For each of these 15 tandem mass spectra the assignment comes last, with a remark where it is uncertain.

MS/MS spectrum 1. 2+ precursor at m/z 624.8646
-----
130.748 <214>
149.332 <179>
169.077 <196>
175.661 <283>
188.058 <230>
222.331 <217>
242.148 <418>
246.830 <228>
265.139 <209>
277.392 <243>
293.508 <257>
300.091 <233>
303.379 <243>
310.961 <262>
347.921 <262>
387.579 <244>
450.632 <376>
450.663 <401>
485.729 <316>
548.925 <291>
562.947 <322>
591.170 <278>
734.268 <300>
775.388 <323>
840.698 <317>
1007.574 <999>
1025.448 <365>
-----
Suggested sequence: unassigned

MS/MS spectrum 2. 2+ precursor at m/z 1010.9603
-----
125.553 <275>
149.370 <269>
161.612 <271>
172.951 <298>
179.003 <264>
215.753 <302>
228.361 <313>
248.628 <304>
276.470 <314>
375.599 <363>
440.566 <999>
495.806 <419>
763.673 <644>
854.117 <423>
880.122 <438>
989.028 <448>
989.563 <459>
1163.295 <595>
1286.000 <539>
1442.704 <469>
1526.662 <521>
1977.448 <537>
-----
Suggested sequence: unassigned

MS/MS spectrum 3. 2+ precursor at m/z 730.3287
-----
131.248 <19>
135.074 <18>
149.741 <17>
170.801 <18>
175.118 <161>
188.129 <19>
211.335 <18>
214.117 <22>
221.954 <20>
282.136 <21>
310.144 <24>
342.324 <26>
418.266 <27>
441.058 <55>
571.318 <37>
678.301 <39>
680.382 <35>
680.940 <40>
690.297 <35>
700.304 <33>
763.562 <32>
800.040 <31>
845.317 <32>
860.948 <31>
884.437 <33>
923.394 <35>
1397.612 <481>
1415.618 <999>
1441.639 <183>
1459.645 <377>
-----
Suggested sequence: unknown

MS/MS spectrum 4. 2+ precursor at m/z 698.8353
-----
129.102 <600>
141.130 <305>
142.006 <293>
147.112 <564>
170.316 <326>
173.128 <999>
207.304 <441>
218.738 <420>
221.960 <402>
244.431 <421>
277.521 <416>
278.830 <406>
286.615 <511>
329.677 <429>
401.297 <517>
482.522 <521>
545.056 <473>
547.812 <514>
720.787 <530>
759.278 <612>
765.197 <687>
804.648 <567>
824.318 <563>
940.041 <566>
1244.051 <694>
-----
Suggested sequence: not identified

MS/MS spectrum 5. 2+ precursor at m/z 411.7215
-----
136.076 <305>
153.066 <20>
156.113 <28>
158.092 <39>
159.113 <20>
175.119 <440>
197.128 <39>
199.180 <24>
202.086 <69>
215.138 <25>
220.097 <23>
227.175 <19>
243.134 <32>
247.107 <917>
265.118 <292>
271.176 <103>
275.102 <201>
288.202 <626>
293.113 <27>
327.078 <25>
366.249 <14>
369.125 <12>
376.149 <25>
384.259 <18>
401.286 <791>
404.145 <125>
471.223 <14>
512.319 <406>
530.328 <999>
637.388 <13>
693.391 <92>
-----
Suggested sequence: no peptide assigned

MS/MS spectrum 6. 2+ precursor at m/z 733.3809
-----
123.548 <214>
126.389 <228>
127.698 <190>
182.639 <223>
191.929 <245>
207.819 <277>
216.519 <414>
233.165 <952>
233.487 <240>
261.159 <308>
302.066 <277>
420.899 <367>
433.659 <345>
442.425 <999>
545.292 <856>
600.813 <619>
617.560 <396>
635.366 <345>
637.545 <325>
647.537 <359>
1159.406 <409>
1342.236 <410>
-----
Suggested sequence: SVTEKDFLDAVNK - 0.30
Annotated peaks: y2 261.16, b5 545.29

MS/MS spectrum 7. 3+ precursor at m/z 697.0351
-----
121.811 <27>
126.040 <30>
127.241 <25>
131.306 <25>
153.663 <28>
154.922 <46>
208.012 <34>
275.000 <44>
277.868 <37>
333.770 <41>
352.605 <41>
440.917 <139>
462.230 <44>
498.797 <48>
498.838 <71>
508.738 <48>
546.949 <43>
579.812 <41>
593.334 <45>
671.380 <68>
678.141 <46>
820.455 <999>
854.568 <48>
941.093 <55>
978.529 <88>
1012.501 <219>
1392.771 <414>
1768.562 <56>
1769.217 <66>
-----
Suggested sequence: APLSLNGSGSGAVSAPASTFLGK - 0.60
Annotated peaks: y8 820.46, y10 978.53, b12 1012.50

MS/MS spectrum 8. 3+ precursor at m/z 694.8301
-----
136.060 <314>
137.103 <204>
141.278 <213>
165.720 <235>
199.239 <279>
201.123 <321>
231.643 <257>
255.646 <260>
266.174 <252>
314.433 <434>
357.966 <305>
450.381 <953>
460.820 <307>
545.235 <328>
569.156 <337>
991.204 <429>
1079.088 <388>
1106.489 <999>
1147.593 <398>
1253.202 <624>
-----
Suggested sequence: no peptide assigned

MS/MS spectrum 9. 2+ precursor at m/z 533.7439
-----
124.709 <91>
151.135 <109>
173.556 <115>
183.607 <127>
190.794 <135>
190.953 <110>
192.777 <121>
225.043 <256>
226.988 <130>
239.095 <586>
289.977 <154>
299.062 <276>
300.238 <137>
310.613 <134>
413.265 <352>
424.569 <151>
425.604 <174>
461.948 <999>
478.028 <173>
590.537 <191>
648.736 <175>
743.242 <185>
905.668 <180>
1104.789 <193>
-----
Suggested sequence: no confident match

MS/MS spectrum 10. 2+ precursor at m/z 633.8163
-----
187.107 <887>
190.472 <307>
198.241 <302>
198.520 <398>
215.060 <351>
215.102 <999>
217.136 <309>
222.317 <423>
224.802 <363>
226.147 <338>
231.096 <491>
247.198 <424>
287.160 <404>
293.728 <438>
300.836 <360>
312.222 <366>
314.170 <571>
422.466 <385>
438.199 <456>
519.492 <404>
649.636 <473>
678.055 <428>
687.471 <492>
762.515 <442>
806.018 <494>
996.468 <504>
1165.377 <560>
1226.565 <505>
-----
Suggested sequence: not identified

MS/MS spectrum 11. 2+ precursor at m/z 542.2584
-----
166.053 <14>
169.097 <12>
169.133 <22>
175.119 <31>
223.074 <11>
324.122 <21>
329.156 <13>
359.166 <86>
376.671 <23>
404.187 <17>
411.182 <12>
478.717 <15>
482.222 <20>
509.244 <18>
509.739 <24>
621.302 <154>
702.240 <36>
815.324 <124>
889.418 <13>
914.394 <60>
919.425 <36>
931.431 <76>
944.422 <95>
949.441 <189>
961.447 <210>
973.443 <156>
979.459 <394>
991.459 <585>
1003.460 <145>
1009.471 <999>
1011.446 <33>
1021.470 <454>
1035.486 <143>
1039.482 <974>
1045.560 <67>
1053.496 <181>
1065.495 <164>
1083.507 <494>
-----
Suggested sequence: unidentified

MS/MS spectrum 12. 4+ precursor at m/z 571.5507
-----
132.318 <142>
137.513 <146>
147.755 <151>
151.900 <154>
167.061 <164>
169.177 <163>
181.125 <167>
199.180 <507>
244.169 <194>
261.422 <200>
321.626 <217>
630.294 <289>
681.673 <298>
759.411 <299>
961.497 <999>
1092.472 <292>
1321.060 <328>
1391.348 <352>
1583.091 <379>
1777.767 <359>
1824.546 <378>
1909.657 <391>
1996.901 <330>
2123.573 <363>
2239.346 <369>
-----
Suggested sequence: unassigned

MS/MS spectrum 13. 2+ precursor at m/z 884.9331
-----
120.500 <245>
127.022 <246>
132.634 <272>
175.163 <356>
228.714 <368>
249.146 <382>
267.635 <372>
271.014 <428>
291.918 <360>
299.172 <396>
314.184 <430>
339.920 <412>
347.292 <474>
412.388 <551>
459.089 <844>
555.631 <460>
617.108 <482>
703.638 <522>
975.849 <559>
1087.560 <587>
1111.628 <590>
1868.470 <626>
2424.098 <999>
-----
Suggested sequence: no confident match

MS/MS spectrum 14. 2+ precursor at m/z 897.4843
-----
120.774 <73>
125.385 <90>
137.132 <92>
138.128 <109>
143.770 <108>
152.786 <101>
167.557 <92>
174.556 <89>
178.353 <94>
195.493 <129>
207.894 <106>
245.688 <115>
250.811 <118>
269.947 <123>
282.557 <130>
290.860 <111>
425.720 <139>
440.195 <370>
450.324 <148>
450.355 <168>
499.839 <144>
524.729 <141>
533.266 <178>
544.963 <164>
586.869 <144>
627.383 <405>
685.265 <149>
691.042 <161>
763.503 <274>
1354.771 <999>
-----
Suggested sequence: unknown

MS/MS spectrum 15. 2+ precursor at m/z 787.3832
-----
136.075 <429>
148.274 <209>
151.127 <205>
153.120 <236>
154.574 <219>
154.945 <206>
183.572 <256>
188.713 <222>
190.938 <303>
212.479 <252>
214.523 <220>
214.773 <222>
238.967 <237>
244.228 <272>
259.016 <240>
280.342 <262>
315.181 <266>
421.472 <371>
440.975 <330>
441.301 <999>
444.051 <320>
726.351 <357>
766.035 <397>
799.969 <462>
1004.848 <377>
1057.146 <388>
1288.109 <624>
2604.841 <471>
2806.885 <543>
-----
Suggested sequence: no peptide assigned

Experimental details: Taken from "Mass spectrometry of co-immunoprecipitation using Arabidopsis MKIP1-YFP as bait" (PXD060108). Source species: Arabidopsis thaliana. Co-immunoprecipitation with anti-YFP beads coupled to shotgun proteomics was used to identify proteins bound to the plastid protein MKIP1 in Arabidopsis lines expressing MKIP1-YFP, with untransformed wild-type (Col-0) plants as controls. Three independent experiments with multiple replicate plants were analysed separately. The proteins underwent trypsin digestion. The instrument was Q Exactive. The peak lists were processed by MaxQuant, which moves fragments of known charge to their 1+ m/z.